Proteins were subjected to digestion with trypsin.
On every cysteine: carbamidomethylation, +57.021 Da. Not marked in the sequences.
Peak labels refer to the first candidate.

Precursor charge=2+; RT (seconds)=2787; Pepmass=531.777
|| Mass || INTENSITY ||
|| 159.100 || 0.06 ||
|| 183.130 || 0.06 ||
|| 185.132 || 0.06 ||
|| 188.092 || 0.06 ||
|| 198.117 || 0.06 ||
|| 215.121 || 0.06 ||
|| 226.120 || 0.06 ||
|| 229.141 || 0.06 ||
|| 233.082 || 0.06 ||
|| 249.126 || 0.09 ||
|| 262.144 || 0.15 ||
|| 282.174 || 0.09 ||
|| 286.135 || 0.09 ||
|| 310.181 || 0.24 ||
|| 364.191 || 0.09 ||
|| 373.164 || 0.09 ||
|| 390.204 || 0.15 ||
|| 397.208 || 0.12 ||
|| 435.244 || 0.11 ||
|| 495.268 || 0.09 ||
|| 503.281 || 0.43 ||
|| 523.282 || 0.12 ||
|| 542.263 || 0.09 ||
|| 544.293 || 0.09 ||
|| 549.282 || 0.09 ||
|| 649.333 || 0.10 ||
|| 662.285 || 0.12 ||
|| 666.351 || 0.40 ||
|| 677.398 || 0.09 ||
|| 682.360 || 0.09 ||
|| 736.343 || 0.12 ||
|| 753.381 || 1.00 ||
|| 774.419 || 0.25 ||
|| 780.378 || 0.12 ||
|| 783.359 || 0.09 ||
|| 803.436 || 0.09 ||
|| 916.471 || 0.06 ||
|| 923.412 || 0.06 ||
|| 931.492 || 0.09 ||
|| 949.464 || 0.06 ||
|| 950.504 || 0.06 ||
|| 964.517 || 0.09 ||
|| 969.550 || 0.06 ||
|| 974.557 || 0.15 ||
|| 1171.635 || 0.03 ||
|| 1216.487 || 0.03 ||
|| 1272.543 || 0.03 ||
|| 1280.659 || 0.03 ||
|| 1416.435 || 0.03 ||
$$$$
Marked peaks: 262.144 = y2; 282.174 = a3; 310.181 = b3; 364.191 = int. SYL; 373.164 = y3-NH3; 390.204 = y3; 397.208 = b4; 503.281 = y4; 523.282 = prec-NH3 2+; 542.263 = b5-H2O; 649.333 = y5-NH3; 666.351 = y5; 736.343 = y6-NH3; 753.381 = y6; 916.471 = b8
Suggested sequence: (pyro)-QVVSYLQDK
Confidence: firm
PTMs: cyclisation to pyroglutamate on the N-terminus
Formula: C48H75N11O16
Calculated monoisotopic mass: 1061.5393 Da
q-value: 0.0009
Neutral mass: 1061.539 Da